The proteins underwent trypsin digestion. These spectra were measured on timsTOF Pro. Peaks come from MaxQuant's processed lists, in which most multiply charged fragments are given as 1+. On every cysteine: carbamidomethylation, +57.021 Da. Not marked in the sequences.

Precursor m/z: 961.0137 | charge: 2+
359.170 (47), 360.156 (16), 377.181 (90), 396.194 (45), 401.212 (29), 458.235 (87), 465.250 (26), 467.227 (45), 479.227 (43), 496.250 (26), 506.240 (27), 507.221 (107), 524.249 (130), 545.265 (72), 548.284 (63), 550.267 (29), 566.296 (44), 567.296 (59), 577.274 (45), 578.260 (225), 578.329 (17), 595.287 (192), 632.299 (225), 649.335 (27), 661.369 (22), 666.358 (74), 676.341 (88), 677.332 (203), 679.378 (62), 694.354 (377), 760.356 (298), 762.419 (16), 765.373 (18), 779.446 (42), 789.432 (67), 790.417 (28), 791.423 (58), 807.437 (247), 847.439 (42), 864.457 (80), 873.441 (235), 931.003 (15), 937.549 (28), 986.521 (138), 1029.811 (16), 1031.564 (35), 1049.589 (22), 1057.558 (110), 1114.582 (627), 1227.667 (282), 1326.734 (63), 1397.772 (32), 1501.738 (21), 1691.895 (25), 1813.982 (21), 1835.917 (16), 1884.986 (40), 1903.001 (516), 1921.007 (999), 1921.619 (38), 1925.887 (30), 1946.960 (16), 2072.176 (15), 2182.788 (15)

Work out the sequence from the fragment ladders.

Neutral mass 1920.013 Da (precursor m/z 961.0137, 2+).

y series, reading in from the C-terminus, initial value water plus a proton (19.018):
y? 401.212: +382.194 = a stretch that the mass alone does not identify
y? 458.235: +57.023 = G
y? 545.265: +87.030 = S
y? 632.299: +87.034 = S
y? 760.356: +128.057 = Q
y? 873.441: +113.085 = L/I
y? 986.521: +113.080 = L/I
y? 1057.558: +71.037 = A
y? 1114.582: +57.024 = G
y? 1227.667: +113.085 = L/I
y? 1326.734: +99.067 = V
y? 1397.772: +71.038 = A
y? 1691.895: +294.123 = a gap that may be F + F, or F + M(+15.99), or M + Y (this step gives no order)
Intact peptide (MH+) less the final y ion: 229.13 = a gap that may be K + T, or Q + T (this step gives no order)

The b ladder begins at 1.007 (a proton) and is read from the N-terminus:
b? 377.181: +376.174 = a stretch that the mass alone does not identify
b? 524.249: +147.068 = F
b? 595.287: +71.038 = A
b? 694.354: +99.067 = V
b? 807.437: +113.083 = L/I
b? 864.457: +57.020 = G

From b 377.181, y 1691.895 and the neutral mass: 147.05 = F

The steps fix [229.13 Da]FFAVLGALLQSSG[382.194 Da], where a mass stands for residues that they leave open. I and L are not distinguished.

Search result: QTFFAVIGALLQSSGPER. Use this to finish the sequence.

229.13 = QT (calculated 229.106)
382.194 = PER (calculated 382.196)
Whole peptide: calculated 1920.011 Da, measured 1920.013.

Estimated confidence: near certain, 99%
What each peak is: 359.170 (b3-H2O), 360.156 (b3-NH3), 377.181 (b3), 401.212 (y3), 458.235 (y4), 465.250 (internal FFAV), 467.227 (internal TFFA), 506.240 (b4-H2O), 507.221 (b4-NH3), 524.249 (b4), 545.265 (y5), 577.274 (b5-H2O), 578.260 (b5-NH3), 595.287 (b5), 632.299 (y6), 666.358 (a6), 676.341 (b6-H2O), 677.332 (b6-NH3), 694.354 (b6), 760.356 (y7), 779.446 (a7), 789.432 (b7-H2O), 790.417 (b7-NH3), 807.437 (b7), 847.439 (b8-NH3), 864.457 (b8), 873.441 (y8), 986.521 (y9), 1057.558 (y10), 1114.582 (y11), 1227.667 (y12), 1326.734 (y13), 1397.772 (y14), 1691.895 (y16), 1921.007 (parent)